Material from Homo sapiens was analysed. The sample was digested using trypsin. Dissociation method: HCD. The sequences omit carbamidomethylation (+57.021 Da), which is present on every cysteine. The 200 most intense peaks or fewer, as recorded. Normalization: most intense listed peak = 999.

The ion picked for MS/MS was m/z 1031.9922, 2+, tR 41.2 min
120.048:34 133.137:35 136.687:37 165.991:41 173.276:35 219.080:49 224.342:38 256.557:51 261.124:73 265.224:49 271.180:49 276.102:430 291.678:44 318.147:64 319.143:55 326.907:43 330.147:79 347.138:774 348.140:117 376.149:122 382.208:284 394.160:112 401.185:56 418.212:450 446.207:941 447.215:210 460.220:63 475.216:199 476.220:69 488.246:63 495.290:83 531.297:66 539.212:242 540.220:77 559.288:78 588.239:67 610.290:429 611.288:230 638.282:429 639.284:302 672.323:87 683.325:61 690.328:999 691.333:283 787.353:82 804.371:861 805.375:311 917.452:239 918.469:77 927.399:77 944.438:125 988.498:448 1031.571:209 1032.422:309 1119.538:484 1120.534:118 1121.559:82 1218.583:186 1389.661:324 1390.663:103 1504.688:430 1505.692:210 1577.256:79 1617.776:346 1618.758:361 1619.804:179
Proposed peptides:
  GAM[Oxidation]AVIDGNVMAINPSEETK (99%)
Modified residues: oxidation on M3
Formula: C85H143N23O32S2
Calculated monoisotopic mass: 2061.9711 Da
Share of listed intensity explained: 66%
Backbone bonds with an ion: 11 of 19
From protein: Clustered mitochondria protein homolog (CLUH, O75153)
Position in protein: 396-415
Organism: Homo sapiens
Stretches of unproven order: G1-M3, G8-N9, P15-K20
Annotated peaks: 690.328 y6+, 446.207 b5+, 804.371 y7+, 347.138 b4+, 1119.538 y10+, 418.212 a5+, 988.498 y9+, 276.102 b3+, 1504.688 y14+, 1617.776 y15+, 1389.661 y13+, 805.375 y7+ isotope, 382.208 b5-CH4SO+, 691.333 y6+ isotope, 917.452 y8+, 1505.692 y14+ isotope, 1218.583 y11+, 944.438 b10+, 1120.534 y10+ isotope, 348.140 b4+ isotope, 1390.663 y13+ isotope, 672.323 y6-H2O+, 495.290 b6-CH4SO+, 787.353 y7-NH3+, 559.288 b6+, 531.297 a6+, 318.147 int. M[Oxidation]AV, 319.143 a4+, 219.080 int. AM[Oxidation]